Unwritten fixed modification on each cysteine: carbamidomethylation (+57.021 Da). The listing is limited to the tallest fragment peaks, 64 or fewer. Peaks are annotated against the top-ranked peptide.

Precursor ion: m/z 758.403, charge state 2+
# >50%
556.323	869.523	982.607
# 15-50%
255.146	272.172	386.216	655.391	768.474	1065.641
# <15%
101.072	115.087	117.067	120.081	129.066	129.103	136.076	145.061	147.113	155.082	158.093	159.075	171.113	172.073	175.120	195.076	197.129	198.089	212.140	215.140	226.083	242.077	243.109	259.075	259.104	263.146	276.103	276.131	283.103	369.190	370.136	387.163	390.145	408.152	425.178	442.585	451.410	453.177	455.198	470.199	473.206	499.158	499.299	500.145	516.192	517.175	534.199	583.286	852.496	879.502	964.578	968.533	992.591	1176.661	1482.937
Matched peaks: [(101.072, "imm(Q)"), (117.067, "a2"), (145.061, "b2"), (158.093, "y1-17"), (171.113, "int(GI)"), (172.073, "int(GN)"), (175.120, "y1"), (197.129, "int(IT-18)"), (215.140, "int(IT)"), (242.077, "b3-17"), (243.109, "int(NQ)"), (255.146, "y2-17"), (259.104, "b3"), (272.172, "y2"), (276.103, "int(QM[+15.9949])"), (369.190, "y3-17"), (370.136, "b4-17"), (386.216, "y3"), (387.163, "b4"), (390.145, "int(NQM[+15.9949])"), (470.199, "b5-64"), (499.299, "y4"), (516.192, "b5-18"), (517.175, "b5-17"), (534.199, "b5"), (556.323, "y5"), (583.286, "b6-64"), (655.391, "y6"), (768.474, "y7"), (852.496, "y8-17"), (869.523, "y8"), (982.607, "y9"), (1065.641, "y10-64")]
Sequence: SGNQM[+15.9949]ITLVGINPR
Chance of being right: 0.99
Chemical formula: C63H110N20O21S
Calculated mass: 1514.7875 Da
Share of listed intensity explained: 83%
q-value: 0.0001
Precursor neutral mass: 1514.791 Da

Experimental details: Conditions of this sample: organism: Treponema sp. T19; material: cell pellet. Proteins were cut into peptides with trypsin. Recorded on Q Exactive.